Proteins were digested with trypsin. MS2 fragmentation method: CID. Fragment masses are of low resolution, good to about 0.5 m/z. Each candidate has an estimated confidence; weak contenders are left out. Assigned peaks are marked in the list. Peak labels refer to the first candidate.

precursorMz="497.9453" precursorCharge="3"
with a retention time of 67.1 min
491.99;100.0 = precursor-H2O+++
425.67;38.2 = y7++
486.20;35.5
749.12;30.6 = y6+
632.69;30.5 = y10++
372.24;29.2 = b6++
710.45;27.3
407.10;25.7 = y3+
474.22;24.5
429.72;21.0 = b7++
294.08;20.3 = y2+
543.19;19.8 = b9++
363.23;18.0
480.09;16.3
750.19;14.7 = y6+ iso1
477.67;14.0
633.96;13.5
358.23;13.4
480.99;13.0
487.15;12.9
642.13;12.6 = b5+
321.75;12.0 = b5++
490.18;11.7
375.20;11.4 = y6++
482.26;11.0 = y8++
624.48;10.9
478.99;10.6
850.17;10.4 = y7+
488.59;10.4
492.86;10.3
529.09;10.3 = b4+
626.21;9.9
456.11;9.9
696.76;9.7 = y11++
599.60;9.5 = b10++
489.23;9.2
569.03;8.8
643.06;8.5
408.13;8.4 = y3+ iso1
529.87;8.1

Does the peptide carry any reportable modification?
Modifications to report: none.

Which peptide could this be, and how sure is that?
VKWDLTDNLIFK
Match confidence: 99%
Runners-up: none close

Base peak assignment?
The peak at m/z 491.99 is assigned to precursor-H2O+++, which represents the whole peptide after loss of water.

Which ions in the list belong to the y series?
y2, y3, y6, y7, y8, y10 and y11.